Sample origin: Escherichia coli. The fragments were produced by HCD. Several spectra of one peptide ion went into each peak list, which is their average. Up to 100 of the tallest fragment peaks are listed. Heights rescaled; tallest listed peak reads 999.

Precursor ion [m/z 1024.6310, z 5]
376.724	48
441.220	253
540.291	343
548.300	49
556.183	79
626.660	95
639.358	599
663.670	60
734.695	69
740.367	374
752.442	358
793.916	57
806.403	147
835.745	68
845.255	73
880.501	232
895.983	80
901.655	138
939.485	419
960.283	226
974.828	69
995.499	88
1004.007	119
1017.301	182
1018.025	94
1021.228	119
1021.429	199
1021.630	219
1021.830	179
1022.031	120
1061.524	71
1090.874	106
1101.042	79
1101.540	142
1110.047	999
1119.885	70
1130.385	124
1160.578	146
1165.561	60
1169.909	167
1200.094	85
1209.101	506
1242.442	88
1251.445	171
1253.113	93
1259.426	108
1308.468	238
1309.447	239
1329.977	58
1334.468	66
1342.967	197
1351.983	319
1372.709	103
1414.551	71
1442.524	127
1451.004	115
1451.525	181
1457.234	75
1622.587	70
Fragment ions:
376.72 → y(6)++
441.22 → y(3)
540.29 → y(4)
548.30 → y(9)++
556.18 → b(4)
626.66 → y(17)+++
639.36 → y(5)
740.37 → y(20)+++
752.44 → y(6)
793.92 → y(14)++
806.40 → y(22)+++
845.26 → b(6)
880.50 → y(7)
901.66 → b(22)+++
939.49 → y(17)++
960.28 → b(7)
974.83 → b(15)++
995.50 → y(18)-NH3++
1004.01 → y(18)++
1017.30 → b(8)
1021.23 → precursor-NH3^5
1021.43 → precursor-NH3^5 M+1
1021.63 → precursor-NH3^5 M+2
1021.83 → precursor-NH3^5 M+3
1061.52 → y(19)++
1090.87 → b(17)++
1101.04 → y(20)-H2O++
1101.54 → y(20)-NH3++
1110.05 → y(20)++
1130.39 → b(9)
1160.58 → y(21)++
1169.91 → b(19)++
1200.09 → y(22)-H2O++
1209.10 → y(22)++
1242.44 → b(20)-H2O++
1251.45 → b(20)++
1259.43 → b(10)
1308.47 → b(21)++
1342.97 → b(22)-H2O++
1351.98 → b(22)++
1372.71 → y(12)
1442.52 → b(24)-NH3++
Match: HC(cam)EEC(cam)EDGLENYC(cam)DHMTGTYNSPTPDEPGHTLGGYSQQIVVHER (confidence 99%)
Chemical formula: C212H312N62O79S4 | Theoretical neutral mass: 5118.1185 Da | Intensity explained: 84% | From protein: Aldehyde reductase YahK (yahK, P75691) | Order not fixed by the main ion series: H1-E4, C5-E6, N11-H15, M16-T17, G18-T19, P28-H30, T31-L32, G33-Y35, S36-Q37, H42-R44